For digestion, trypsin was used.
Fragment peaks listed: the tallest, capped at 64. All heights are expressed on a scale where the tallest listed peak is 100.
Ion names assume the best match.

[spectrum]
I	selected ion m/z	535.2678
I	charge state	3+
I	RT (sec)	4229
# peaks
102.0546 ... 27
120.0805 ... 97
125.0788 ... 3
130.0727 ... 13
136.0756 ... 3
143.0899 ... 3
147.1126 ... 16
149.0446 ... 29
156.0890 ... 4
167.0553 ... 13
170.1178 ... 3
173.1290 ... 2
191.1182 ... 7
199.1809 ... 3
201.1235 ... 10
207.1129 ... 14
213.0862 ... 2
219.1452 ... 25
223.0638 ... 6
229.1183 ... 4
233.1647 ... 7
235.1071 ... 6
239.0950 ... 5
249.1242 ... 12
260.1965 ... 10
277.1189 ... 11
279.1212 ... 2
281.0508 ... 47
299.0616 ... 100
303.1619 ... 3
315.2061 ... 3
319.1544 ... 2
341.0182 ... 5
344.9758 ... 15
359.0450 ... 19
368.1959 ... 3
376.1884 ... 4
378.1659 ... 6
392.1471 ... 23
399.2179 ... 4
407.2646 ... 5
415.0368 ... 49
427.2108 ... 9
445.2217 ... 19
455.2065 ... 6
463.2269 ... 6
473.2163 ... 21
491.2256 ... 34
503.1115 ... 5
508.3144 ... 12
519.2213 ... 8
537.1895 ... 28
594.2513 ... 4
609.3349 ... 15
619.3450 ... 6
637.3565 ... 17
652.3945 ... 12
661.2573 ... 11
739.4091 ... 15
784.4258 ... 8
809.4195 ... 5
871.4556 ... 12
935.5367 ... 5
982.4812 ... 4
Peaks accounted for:
147.1126 y1
260.1965 y2
407.2646 y3
508.3144 y4
637.3565 y5
784.4258 y6
871.4556 y7
376.1884 b3
619.3450 y5-H2O
982.4812 y8-H2O
378.1659 int(FET)
392.1471 int(FED)
102.0546 immonium E
120.0805 immonium F
First choice: VFEDLESFETFIK 99%
Precursor error: -0.1 ppm | Share of listed intensity explained: 28% | Bonds covered: 8 of 12 | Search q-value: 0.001 | Neutral mass: 1602.782 Da | Residues the ladder does not order: V1-E3, D4-E6